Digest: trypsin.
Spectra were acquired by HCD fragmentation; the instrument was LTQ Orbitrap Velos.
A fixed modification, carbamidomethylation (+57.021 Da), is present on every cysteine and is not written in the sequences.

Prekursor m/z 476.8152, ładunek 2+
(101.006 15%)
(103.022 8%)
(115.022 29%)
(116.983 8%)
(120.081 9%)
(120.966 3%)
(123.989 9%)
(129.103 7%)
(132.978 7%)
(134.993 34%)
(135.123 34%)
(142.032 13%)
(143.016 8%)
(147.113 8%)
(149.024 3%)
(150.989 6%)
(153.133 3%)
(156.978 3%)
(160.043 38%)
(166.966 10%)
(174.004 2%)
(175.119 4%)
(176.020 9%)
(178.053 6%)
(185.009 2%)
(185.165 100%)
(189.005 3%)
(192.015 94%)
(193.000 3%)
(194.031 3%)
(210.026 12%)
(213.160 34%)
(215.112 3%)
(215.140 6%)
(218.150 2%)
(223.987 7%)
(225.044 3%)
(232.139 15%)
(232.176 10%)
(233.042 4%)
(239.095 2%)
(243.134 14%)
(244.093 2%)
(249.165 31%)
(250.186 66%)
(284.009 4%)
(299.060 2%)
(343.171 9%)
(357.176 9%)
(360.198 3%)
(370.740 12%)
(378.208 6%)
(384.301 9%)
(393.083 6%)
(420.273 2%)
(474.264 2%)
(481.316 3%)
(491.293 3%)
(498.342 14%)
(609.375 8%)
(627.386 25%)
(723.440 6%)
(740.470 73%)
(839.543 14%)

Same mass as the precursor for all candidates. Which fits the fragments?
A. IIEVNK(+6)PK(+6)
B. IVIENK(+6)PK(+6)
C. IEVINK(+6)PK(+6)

IVIENK(+6)PK(+6), labeled B. The b and y ion matches total 6 for A, 10 for B and 7 for C.

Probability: 99%
Matched peaks:
153.133 y1
250.186 y2
384.301 y3
498.342 y4
627.386 y5
740.470 y6
370.740 y6^2
839.543 y7
420.273 y7^2
213.160 b2
135.123 y1-H2O
232.176 y2-H2O
481.316 y4-NH3
609.375 y5-H2O
723.440 y6-NH3
185.165 a2
215.140 internal-IE-CO
243.134 internal-IE
244.093 internal-EN
249.165 internal-NK(+6)
357.176 internal-IEN
360.198 internal-ENK(+6)-H2O
378.208 internal-ENK(+6)
491.293 internal-IENK(+6)